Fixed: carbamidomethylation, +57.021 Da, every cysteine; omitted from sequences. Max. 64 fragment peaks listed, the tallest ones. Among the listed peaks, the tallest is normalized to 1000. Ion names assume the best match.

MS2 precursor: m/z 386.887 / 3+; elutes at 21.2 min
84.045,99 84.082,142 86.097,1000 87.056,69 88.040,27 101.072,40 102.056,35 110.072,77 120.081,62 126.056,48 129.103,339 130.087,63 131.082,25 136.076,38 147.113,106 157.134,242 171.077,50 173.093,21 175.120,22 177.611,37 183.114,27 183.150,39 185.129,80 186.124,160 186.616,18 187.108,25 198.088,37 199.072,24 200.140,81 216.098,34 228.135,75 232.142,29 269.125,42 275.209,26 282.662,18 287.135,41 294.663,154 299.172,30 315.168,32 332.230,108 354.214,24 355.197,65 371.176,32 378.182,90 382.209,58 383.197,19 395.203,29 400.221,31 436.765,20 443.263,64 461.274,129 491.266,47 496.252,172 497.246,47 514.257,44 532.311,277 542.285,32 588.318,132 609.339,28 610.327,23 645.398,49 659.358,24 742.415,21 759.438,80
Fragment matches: 147.113: y1; 275.209: y2; 332.230: y3; 461.274: y4; 532.311: y5; 645.398: y6; 759.438: y7; 436.765: y8 2+; 216.098: b2; 287.135: b3; 400.221: b4; 129.103: y1-H2O; 130.087: y1-NH3; 443.263: y4-H2O; 742.415: y7-NH3; 198.088: b2-H2O; 199.072: b2-NH3; 269.125: b3-H2O; 382.209: b4-H2O; 383.197: b4-NH3; 496.252: b5-H2O; 609.339: b6-H2O; 610.327: b6-NH3; 101.072: a1; 157.134: internal AI-CO; 185.129: internal AI; 186.124: internal GK; 200.140: internal IN-CO; 228.135: internal IN; 299.172: internal AIN; 315.168: internal EGK; 84.045: E-H2O immonium; 84.082: K-NH3 immonium; 86.097: L/I immonium; 87.056: N immonium; 102.056: E immonium
Sequence: QSAINIAEGKK - 99%
Modified residues: none; Formula: C49H87N15O17; Calculated mass: 1157.6404 Da; Protein's organism: Gibberella zeae; Precursor neutral mass: 1157.639 Da; Residues whose order the peaks leave open: Q1-S2

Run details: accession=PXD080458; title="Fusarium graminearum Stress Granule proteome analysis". Biological source: Fusarium graminearum. Digestion was done with trypsin. Acquisition instrument: Q Exactive.